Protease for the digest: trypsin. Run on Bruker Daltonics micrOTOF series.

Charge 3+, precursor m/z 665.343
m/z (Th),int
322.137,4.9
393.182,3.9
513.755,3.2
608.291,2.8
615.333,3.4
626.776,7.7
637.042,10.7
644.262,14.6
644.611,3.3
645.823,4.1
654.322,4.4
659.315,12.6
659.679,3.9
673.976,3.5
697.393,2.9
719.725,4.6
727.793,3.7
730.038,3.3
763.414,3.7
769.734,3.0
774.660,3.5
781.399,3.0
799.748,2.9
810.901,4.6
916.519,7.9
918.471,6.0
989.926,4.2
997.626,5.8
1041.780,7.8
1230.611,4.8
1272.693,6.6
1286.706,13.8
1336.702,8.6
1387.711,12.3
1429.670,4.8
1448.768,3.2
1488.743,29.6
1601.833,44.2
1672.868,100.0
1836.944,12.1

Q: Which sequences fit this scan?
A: [+57.0215]-TYALTDC[+57.0215]DVRPVITNAK
Reliability: fairly confident, 85%

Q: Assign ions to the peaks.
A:
m/z 322.137: b2
m/z 393.182: b3
m/z 626.776: b10^2
m/z 781.399: b13^2
m/z 918.471: y16^2
m/z 997.626: y9
m/z 1272.693: y11
m/z 1387.711: y12
m/z 1488.743: y13
m/z 1601.833: y14
m/z 1672.868: y15

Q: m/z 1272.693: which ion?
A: At m/z 1272.693 the ion is y11, which denotes the last 11 residues (CDVRPVITNAK), charge 1+.

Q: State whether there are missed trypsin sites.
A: None.

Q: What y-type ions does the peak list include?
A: y9, y11, y12, y13, y14, y15 and y16.